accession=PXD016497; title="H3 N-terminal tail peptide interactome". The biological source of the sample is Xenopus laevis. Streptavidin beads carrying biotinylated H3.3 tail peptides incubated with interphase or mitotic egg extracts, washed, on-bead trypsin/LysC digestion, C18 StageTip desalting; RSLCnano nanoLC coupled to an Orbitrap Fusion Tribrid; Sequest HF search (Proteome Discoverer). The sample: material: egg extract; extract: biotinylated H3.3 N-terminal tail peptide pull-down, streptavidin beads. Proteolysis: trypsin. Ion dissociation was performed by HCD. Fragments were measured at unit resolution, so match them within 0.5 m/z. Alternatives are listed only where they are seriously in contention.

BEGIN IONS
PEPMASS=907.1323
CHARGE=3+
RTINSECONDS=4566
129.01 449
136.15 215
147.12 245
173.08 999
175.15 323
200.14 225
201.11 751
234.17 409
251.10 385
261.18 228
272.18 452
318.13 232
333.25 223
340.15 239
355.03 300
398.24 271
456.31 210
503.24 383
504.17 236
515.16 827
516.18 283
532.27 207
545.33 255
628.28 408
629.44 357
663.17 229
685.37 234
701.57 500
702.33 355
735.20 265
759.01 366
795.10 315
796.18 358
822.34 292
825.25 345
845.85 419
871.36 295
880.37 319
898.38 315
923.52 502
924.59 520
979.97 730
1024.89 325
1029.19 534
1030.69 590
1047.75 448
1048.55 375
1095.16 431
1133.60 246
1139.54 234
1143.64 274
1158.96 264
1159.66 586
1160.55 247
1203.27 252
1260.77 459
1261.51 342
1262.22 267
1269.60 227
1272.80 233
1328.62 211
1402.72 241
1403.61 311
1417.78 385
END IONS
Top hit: SLAMEMVLSGDRISAQEAQQAGLVSK (99%)
Modified residues: none; Elemental formula: C113H195N33O40S2; Intensity explained: 30%; Neutral mass: 2718.375 Da; Residues whose order the peaks leave open: S1-L2, L8-I13, S14-Q16, E17-A21, G22-L23
Interpreted peaks:
  147.12 y1
  173.08 a2
  201.11 b2
  234.17 y2
  272.18 b3
  333.25 y3
  503.24 y5
  532.27 b5
  663.17 b6
  685.37 y7-17
  845.85 b16(2+)
  979.97 y19(2+)
  1029.19 y20(2+)
  1030.69 y10
  1158.96 y22(2+)
  1403.61 b13